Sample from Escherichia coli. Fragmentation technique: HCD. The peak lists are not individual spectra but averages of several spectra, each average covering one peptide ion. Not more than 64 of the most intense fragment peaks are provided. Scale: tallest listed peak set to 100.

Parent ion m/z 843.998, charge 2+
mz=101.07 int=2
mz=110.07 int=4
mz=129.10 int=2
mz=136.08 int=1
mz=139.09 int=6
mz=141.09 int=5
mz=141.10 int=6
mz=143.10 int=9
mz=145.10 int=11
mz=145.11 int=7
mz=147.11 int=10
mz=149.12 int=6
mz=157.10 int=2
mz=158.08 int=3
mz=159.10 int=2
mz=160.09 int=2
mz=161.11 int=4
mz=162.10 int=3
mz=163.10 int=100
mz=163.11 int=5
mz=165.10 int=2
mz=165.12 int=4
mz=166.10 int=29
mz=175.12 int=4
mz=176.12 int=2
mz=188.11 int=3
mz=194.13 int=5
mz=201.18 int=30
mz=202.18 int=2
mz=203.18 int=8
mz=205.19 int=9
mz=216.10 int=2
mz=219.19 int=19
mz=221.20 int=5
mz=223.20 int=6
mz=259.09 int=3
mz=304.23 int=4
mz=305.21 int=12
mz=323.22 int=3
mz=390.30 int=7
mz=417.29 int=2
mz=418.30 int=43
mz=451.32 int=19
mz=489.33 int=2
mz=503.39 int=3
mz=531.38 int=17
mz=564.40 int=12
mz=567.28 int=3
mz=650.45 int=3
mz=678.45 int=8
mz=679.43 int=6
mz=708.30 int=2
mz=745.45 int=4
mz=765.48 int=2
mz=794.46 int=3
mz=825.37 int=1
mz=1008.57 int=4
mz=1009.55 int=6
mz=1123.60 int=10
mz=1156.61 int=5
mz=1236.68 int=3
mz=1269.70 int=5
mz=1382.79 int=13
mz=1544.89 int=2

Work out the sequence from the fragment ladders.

Neutral mass 1685.981 Da (precursor m/z 843.998, 2+).

y ions in order from the C-terminus, measured from water plus a proton (19.018):
y1 451.32: +432.30 = K(+304.21)
y2 564.40: +113.08 = L/I
y3 679.43: +115.03 = D
y4 794.46: +115.03 = D
y6 1009.55: +215.09 = a gap consistent with N + T, or Q + S
y7 1156.61: +147.06 = F
y8 1269.70: +113.09 = L/I
The whole peptide (MH+) lies 417.29 above the last y ion, matching L/I with the terminal +304.21

b ladder, starting at 1.007 for a proton, read from the N-terminus:
b1 418.30: +417.29 = L/I with the terminal +304.21
b2 531.38: +113.08 = L/I
b3 678.45: +147.07 = F
b4 765.48: +87.03 = S
b6 1008.57: +243.09 = a gap consistent with D + Q, or E + N, or G + W
b7 1123.60: +115.03 = D
b8 1236.68: +113.08 = L/I
Remaining mass between the last b ion and MH+ - H2O: 432.30 = K(+304.21)

Joining the ladders at b 765.48 and y 794.46: 128.06 = Q

The matched sequence, (itraq8)-LLFSQDDIK(itraq8), has a theoretical mass of 1685.981 Da. The ladders do not distinguish L from I.

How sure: 99%
Matched peaks: 101.07: immonium Q; 305.21: whole tag; 390.30: a1; 418.30: b1; 451.32: y1; 503.39: a2; 531.38: b2; 564.40: y2; 650.45: a3; 678.45: b3; 679.43: y3; 765.48: b4; 794.46: y4; 1008.57: b6; 1009.55: y6; 1123.60: b7; 1156.61: y7; 1236.68: b8; 1269.70: y8